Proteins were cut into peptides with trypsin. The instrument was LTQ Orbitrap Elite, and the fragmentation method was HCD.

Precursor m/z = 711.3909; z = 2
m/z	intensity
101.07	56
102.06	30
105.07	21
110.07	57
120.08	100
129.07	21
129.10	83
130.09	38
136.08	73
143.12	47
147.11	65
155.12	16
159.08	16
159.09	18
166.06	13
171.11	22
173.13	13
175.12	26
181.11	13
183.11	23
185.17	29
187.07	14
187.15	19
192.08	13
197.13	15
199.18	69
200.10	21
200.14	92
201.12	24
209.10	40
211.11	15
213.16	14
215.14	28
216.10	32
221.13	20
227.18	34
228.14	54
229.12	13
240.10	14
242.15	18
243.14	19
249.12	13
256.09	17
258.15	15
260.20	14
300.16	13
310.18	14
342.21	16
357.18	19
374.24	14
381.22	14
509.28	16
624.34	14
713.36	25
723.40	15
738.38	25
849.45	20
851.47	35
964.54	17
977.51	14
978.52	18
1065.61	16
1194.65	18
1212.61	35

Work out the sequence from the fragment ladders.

With a charge of 2+, the precursor at m/z 711.3909 amounts to 1420.767 Da as a neutral molecule.

Series: y; read from: C-terminus; start: water plus a proton (19.018):
y1 147.11: +128.09 = K
y2 260.20: +113.09 = L/I
y3 374.24: +114.04 = N
y5 624.34: +250.10 = a gap (could be S + Y, in either order)
y6 738.38: +114.04 = N
y7 851.47: +113.09 = L/I
y8 964.54: +113.07 = L/I
y10 1194.65: +230.11 = a gap (could be E + T, or M + V, in either order)
From the end of the y ladder to the whole peptide (MH+): 227.12 = a gap (could be A + R, or L/I + N, or Q + V, in either order)

The b series goes from the N-terminus, and its starting value is a proton (1.007):
b2 228.14: +227.13 = a gap (could be A + R, or L/I + N, or Q + V, in either order)
b3 357.18: +129.04 = E

From b 357.18, y 964.54 and the neutral mass: 101.06 = T

These steps get as far as <227.13>ETLLN<250.10>NLK, leaving the gaps open. Mass does not tell L from I, so L stands for either.

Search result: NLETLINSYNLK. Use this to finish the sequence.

227.13 = NL (calculated 227.127)
250.10 = SY (calculated 250.095)
The whole peptide comes to 1420.756 Da, against 1420.767 measured.

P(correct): 0.99
Assigned peaks: 147.11 (y1); 260.20 (y2); 374.24 (y3); 624.34 (y5); 738.38 (y6); 851.47 (y7); 964.54 (y8); 1065.61 (y9); 1194.65 (y10); 228.14 (b2); 357.18 (b3); 129.10 (y1-H2O); 130.09 (y1-NH3); 211.11 (b2-NH3); 200.14 (a2); 102.06 (immonium E); 136.08 (immonium Y)